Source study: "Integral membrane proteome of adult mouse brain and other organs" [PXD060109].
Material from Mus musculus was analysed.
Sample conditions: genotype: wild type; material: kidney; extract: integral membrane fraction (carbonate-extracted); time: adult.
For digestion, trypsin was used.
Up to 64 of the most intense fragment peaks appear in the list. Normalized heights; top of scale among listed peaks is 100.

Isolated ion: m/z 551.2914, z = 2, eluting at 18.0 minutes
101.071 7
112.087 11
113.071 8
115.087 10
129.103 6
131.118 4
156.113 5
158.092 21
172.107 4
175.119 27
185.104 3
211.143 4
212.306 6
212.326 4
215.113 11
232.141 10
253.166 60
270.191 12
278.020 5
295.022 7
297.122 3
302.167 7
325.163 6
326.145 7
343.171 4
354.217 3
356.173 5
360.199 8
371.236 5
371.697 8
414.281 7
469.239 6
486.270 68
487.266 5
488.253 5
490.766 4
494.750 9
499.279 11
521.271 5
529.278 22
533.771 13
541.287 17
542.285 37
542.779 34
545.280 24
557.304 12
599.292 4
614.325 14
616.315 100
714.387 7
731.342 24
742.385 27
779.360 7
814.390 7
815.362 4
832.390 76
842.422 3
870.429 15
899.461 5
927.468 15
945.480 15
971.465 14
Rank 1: LRTDAGQQGR, probability 99%
Mods: none; Monoisotopic mass: 1100.5687 Da; Cleavages seen: 9 of 9; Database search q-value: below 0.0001; Taxon: Mus musculus; Precursor neutral mass: 1100.568 Da; Order not fixed by the main ion series: none
Identified fragments:
m/z 101.071: immonium Q
m/z 112.087: immonium R-NH3
m/z 158.092: y1-NH3
m/z 175.119: y1
m/z 215.113: y2-NH3
m/z 232.141: y2
m/z 253.166: b2-NH3
m/z 270.191: b2
m/z 343.171: y3-NH3
m/z 354.217: b3-NH3
m/z 360.199: y3
m/z 371.236: b3
m/z 371.697: b7^2+
m/z 469.239: b4-NH3
m/z 486.270: b4
m/z 488.253: y4
m/z 494.750: y9^2+
m/z 542.285: parent-H2O^2+
m/z 542.779: parent-NH3^2+
m/z 545.280: y5
m/z 557.304: b5
m/z 599.292: y6-NH3
m/z 614.325: b6
m/z 616.315: y6
m/z 714.387: a7
m/z 731.342: y7
m/z 742.385: b7
m/z 814.390: y8-H2O
m/z 815.362: y8-NH3
m/z 832.390: y8
m/z 927.468: b9
m/z 971.465: y9-NH3